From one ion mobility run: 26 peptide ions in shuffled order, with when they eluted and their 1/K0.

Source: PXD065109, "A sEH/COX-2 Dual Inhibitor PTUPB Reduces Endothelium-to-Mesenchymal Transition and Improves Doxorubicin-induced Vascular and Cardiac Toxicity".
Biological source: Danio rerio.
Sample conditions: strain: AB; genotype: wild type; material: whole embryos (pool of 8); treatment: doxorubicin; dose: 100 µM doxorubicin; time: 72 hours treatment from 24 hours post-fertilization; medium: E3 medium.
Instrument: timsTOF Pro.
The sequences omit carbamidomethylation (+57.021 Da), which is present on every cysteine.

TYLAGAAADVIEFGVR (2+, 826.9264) RT 67.7 min; 1/K0 = 1.041
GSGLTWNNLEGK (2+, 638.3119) RT 66.7 min; 1/K0 = 0.888
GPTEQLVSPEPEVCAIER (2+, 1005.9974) RT 63.1 min; 1/K0 = 1.131
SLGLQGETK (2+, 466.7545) RT 24.9 min; 1/K0 = 0.796
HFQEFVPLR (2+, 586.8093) RT 68.8 min; 1/K0 = 0.877
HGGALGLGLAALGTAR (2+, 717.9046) RT 69.4 min; 1/K0 = 0.983
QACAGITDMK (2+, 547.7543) RT 25.1 min; 1/K0 = 0.851
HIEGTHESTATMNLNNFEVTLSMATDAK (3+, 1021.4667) RT 69.4 min; 1/K0 = 1.012
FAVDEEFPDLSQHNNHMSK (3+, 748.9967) RT 69.3 min; 1/K0 = 0.874
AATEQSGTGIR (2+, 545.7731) RT 18.7 min; 1/K0 = 0.811
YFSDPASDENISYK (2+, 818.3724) RT 58.8 min; 1/K0 = 1.026
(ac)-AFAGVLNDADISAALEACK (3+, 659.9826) RT 66.8 min; 1/K0 = 0.919
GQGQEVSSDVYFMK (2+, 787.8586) RT 63.9 min; 1/K0 = 0.989
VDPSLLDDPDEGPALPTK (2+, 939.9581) RT 64.8 min; 1/K0 = 1.085
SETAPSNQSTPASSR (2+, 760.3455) RT 18.7 min; 1/K0 = 0.945
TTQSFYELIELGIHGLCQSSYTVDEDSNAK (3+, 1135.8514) RT 68.5 min; 1/K0 = 1.095
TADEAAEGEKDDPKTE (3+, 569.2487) RT 18.4 min; 1/K0 = 0.815
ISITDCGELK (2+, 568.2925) RT 59.9 min; 1/K0 = 0.860
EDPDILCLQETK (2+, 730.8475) RT 63.4 min; 1/K0 = 0.965
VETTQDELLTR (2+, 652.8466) RT 58.8 min; 1/K0 = 0.912
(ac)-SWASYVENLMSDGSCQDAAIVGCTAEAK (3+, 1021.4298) RT 66.8 min; 1/K0 = 1.185
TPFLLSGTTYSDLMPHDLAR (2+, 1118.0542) RT 68.7 min; 1/K0 = 1.327
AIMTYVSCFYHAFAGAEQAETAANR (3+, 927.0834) RT 68.9 min; 1/K0 = 0.954
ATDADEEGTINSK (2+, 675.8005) RT 19.9 min; 1/K0 = 0.915
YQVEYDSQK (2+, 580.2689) RT 23.7 min; 1/K0 = 0.874
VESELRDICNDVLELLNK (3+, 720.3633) RT 69.2 min; 1/K0 = 0.855